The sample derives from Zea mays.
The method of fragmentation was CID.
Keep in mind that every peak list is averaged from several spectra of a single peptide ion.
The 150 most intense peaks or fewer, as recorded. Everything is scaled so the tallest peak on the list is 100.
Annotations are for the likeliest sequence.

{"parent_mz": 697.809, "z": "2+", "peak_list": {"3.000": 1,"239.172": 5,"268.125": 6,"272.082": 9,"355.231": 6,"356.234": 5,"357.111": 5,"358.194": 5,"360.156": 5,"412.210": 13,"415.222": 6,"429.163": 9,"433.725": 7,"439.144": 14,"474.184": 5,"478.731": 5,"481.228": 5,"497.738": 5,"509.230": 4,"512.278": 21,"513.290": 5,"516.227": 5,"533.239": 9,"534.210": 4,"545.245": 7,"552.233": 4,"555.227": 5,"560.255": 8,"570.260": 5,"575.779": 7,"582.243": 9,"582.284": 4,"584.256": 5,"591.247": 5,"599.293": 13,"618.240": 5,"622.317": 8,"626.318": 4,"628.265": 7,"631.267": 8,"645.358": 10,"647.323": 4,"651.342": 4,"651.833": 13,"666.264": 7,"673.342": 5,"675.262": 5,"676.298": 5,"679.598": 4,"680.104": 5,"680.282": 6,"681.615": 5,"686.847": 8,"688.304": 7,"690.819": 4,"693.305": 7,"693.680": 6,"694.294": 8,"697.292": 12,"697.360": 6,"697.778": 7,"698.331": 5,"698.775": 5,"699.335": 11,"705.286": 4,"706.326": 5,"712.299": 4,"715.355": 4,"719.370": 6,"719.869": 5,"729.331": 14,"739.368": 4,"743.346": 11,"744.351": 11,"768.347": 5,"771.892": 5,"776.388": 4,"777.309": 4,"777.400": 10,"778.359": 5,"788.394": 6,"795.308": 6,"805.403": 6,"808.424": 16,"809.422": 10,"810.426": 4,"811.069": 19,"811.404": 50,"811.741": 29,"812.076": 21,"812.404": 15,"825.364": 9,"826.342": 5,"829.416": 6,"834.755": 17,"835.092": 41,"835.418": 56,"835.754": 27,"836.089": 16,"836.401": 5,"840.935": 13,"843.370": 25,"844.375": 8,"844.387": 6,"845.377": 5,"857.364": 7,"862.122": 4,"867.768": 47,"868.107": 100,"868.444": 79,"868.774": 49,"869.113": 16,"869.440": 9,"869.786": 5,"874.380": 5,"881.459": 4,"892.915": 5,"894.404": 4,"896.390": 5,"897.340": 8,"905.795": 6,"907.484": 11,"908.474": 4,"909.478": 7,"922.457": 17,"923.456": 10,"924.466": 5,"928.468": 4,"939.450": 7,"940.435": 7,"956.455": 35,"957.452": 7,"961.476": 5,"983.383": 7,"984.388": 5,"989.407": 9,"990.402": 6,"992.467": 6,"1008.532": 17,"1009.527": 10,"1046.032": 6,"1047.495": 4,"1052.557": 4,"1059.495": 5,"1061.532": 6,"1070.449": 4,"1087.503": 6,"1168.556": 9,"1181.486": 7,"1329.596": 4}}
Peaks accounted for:
b4	412.21
y4	439.14
b5-H2O	481.23
y5-H2O	534.21
y5	552.23
b6-H2O	582.28
y6	666.26
b7-NH3	712.30
b7	729.33
y7-H2O	777.31
y7	795.31
b8-H2O	825.36
b8-NH3	826.34
b8	843.37
b8 13C	844.38
b8 13C	844.39
b8 13C2	845.38
a9	928.47
b9	956.46
b9 13C	957.45
y9	983.38
y9 13C	984.39
a10	1059.50
b10	1087.50
y11	1181.49
Peptide call: VNPTSTENLMDSS
Probability correct: 90%
Alternative assignments: none
PTMs: none
Molecular formula: C55H91N15O25S